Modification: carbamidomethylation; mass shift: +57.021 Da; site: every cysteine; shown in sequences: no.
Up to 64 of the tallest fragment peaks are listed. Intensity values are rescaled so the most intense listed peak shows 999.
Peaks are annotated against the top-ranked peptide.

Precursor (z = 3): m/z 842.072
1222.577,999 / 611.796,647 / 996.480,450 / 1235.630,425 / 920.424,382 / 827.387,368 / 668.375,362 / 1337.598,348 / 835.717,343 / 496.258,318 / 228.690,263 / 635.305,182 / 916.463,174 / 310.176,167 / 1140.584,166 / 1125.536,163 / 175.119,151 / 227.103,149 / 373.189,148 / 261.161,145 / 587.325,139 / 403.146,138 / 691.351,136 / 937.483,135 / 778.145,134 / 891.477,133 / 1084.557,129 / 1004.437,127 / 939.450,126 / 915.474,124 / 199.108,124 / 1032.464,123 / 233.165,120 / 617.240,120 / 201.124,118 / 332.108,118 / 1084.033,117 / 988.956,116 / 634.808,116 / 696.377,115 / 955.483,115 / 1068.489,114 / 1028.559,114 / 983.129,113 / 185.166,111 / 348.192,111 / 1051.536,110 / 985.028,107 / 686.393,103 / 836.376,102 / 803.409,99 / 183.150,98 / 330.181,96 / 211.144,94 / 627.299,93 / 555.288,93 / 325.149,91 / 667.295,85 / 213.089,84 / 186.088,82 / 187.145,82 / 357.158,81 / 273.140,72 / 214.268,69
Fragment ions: a2 at 185.166; y2 at 310.176; int TDD at 332.108; b3 at 373.189; int ATDD at 403.146; y3 at 496.258; b5 at 587.325; y10^2 at 611.796; b6-18 at 668.375; b6 at 686.393; y5 at 696.377; parent-17^3 at 836.376; y7 at 939.450; b9-18 at 955.483; y8 at 996.480; y9 at 1125.536; y10 at 1222.577; y11 at 1337.598
Best match: LVCLTVATDDVDPEGNESIWYK (prob. 99%)
PTMs: only the fixed ones
Chemical formula: C111H170N26O39S
Organism: Mus musculus
Order not shown by the fragments: L1-C3, L4-T5, A7-V11, N16-E17, S18-I19, Y21-K22

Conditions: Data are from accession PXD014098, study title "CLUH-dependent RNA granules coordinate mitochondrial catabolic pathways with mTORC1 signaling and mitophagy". Source species: Mus musculus. Sample details: material: primary hepatocytes; genotype: liver-specific Cluh knockout. Proteins were cut into peptides with trypsin. The measurements used Q Exactive as the mass spectrometer and HCD for fragmentation.